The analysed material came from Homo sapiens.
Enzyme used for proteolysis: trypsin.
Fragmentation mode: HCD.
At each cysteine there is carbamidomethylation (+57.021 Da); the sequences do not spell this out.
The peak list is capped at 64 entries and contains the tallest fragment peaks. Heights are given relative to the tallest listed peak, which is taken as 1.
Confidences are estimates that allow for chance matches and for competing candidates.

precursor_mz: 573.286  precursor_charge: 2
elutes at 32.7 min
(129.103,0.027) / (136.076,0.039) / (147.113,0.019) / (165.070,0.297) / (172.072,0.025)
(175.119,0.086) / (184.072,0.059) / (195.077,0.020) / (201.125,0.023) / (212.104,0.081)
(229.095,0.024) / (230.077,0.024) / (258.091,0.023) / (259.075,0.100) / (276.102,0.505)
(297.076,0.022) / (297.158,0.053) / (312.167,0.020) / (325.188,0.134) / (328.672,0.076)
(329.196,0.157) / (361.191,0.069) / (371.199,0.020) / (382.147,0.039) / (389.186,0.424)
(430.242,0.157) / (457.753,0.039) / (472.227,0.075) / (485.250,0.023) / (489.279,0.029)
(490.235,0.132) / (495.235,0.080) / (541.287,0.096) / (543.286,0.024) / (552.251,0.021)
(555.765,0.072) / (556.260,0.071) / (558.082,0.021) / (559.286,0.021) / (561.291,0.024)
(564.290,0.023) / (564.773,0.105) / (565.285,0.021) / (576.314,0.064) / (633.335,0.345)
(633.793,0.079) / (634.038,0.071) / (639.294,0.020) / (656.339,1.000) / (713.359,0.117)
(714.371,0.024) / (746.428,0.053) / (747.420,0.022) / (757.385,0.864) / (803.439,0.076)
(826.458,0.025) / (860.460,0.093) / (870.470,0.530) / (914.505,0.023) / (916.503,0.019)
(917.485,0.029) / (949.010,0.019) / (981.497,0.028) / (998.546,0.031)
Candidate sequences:
* M[Oxidation]QITPETPGR	99%
Modified residues: oxidation on M1; Elemental formula: C47H80N14O17S; Theoretical neutral mass: 1144.5547 Da; Cleavages seen: 7 of 9; Taxon: Homo sapiens; Neutral mass: 1144.557 Da; Order taken from the database: M1-Q2, P8-G9
Fragment annotation:
y1 +R	175.12
y3 +PG	329.20
y4 +T	430.24
y5 +E	559.29
y6 +P	656.34
y6(2+)	328.67
y7 +T	757.39
y8 +I	870.47
b2 +M[Oxidation]Q	276.10
b3 +I	389.19
b4 +T	490.24
y3-NH3	312.17
y9-NH3	981.50
b2-CH4SO	212.10
b2-H2O	258.09
b2-NH3	259.08
b3-CH4SO	325.19
b4-H2O	472.23
a3	361.19
p-CH4SO(2+)	541.29
p-NH3(2+)	564.77